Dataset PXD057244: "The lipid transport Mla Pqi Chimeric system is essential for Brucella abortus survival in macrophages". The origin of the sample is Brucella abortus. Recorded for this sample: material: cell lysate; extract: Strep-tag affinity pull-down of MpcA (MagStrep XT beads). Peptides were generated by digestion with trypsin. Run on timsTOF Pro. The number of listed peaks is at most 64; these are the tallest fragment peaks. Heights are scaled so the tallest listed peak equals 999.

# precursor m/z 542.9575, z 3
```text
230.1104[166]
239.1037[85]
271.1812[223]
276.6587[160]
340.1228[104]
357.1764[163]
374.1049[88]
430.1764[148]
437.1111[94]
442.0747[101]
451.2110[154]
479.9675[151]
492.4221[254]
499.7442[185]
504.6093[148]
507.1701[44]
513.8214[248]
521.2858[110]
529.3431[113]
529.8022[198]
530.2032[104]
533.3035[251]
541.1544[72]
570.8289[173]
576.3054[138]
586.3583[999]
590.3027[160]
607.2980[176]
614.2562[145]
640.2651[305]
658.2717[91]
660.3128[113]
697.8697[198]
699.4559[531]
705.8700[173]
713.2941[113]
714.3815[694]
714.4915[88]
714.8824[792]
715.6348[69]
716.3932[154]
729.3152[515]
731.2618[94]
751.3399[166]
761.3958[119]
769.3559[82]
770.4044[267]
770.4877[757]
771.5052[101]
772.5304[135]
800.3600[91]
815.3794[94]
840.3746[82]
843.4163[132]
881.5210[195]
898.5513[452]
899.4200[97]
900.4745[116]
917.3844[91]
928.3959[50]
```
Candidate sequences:
1. AQGDDNKQAIGQIIR [99%]
Modified residues: none; Molecular formula: C67H115N23O24; Mass error: +1.3 ppm; Backbone bonds with an ion: 7 of 14; From protein: UPF0303 protein BruAb1_1406 (BruAb1_1406, Q57C98); Protein positions: 2-16; Residues whose order the peaks leave open: A1-Q2, G3-N6, Q12-R15
Fragment ions: y5 (586.36) | y13^2+ 13C (714.88) | y7 (770.49) | y13^2+ (714.38) | y6 (699.46) | b7 (729.32) | y8 (898.55) | y9^2+ (513.82) | y2-NH3 (271.18) | y8-NH3 (881.52) | y13-NH3^2+ (705.87) | y4 (529.34) | b9 (928.40)